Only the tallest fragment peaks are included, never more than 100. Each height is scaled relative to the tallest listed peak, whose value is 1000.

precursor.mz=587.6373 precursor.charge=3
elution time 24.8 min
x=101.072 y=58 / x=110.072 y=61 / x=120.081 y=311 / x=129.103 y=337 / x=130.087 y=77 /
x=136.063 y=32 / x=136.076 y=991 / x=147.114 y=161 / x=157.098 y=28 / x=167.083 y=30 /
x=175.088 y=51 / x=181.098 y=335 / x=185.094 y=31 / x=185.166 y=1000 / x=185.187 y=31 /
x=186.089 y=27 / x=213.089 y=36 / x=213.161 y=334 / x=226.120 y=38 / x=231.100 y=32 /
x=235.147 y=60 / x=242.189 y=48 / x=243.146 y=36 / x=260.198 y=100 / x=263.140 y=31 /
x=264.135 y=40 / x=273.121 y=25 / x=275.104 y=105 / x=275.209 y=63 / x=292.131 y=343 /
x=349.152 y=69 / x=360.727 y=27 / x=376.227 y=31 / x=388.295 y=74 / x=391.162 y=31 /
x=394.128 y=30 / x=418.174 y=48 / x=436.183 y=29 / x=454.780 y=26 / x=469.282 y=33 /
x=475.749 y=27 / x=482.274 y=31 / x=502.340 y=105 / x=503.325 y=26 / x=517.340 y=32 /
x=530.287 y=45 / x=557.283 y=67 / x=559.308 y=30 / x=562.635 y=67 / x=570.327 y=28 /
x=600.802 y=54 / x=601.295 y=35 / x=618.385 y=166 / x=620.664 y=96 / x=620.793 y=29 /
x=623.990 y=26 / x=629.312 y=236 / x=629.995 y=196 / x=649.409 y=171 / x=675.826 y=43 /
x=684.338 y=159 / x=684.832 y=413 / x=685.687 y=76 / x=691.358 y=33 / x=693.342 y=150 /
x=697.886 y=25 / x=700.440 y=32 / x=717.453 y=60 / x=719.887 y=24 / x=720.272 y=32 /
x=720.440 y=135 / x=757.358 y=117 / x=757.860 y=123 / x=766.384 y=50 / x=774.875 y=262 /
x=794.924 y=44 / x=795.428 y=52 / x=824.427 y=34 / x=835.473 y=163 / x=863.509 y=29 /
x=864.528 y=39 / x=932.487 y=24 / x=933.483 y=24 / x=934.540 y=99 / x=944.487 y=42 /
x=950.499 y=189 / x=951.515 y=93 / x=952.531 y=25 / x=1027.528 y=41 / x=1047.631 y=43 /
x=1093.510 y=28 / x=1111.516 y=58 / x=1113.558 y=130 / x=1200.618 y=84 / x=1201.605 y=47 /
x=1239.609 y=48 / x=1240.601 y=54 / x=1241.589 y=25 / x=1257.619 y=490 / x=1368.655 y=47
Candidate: LVYQGSYDDAFNKLK (firm)
Modifications: none
Chemical formula: C81H121N19O25
Calculated monoisotopic mass: 1759.8781 Da
Mass error: +6.8 ppm
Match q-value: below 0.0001
Protein match: Bacterial extracellular solute-binding protein (DEACI_1310, A0A8S0XVX2)
Position in protein: 73-87
Species: Acididesulfobacillus acetoxydans
Measured neutral mass: 1759.890 Da
Order not fixed by the main ion series: L1-V2
Peaks accounted for: 147.114 = y1, 260.198 = y2, 388.295 = y3, 502.340 = y4, 649.409 = y5, 720.440 = y6, 360.727 = y6++, 835.473 = y7, 950.499 = y8, 475.749 = y8++, 1113.558 = y9, 557.283 = y9++, 600.802 = y10++, 1257.619 = y11, 629.312 = y11++, 693.342 = y12++, 774.875 = y13++, 213.161 = b2, 376.227 = b3, 129.103 = y1-H2O, 130.087 = y1-NH3, 932.487 = y8-H2O, 933.483 = y8-NH3, 1239.609 = y11-H2O, 1240.601 = y11-NH3, 620.793 = y11-NH3++, 1368.655 = y12-NH3, 684.338 = y12-H2O++, 684.832 = y12-NH3++, 185.166 = a2, 186.089 = internal QG, 235.147 = internal VY-CO, 243.146 = internal NK, 263.140 = internal VY, 264.135 = internal YQ-CO, 273.121 = internal QGS, 292.131 = internal YQ, 349.152 = internal YQG, 394.128 = internal YDD, 436.183 = internal YQGS, 101.072 = imm. Q, 120.081 = imm. F, 136.076 = imm. Y
Another precursor seems to contribute: KLAYVLEAIR [z=2] - 242.189 = b2, 700.440 = y6, 863.509 = y7, 934.540 = y8, 1047.631 = y9

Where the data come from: The material is from Acididesulfobacillus acetoxydans. Conditions of this sample: strain: DSM 29876; material: cells; medium: anoxic basal medium with glycerol and yeast extract; time: mid-exponential phase; treatment: sulfate as electron acceptor (20 mM sulfate). The digestion used trypsin. Acquisition: HCD on Orbitrap Exploris 480.